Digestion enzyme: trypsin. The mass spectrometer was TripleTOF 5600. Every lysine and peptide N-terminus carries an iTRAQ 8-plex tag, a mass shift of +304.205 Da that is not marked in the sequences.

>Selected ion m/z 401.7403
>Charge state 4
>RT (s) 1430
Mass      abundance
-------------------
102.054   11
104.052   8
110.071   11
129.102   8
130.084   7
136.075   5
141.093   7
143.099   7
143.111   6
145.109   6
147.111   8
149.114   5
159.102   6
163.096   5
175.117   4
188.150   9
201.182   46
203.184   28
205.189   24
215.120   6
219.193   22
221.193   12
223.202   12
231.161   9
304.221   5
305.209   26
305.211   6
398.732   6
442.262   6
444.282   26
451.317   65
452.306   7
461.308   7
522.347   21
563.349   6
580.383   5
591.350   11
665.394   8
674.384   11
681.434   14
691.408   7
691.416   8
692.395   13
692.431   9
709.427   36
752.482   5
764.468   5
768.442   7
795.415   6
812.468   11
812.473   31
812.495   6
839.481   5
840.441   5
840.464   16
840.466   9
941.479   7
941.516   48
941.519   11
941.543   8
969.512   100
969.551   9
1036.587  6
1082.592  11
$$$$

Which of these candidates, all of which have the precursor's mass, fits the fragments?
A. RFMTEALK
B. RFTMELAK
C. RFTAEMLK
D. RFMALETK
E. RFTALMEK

B - RFTMELAK. The matched b and y ions number 6 for A, 9 for B, 4 for C, 3 for D and 4 for E.

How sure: 99%
Assigned peaks: b(5)+ 969.512 | y(1)+ 451.317 | a(5)+ 941.516 | b(3)+ 709.427 | a(4)+ 812.473 | y(2)+ 522.347 | a(3)+ 681.434 | b(3)-NH3+ 692.395 | b(6)+ 1082.592 | immonium E 102.054 | b(2)-NH3+ 591.350 | b(4)+ 840.466 | b(1)++ 231.161 | b(3)-H2O+ 691.416 | immonium M 104.052 | b(1)+ 461.308 | whole tag 305.211 | y(4)+ 764.468 | a(2)+ 580.383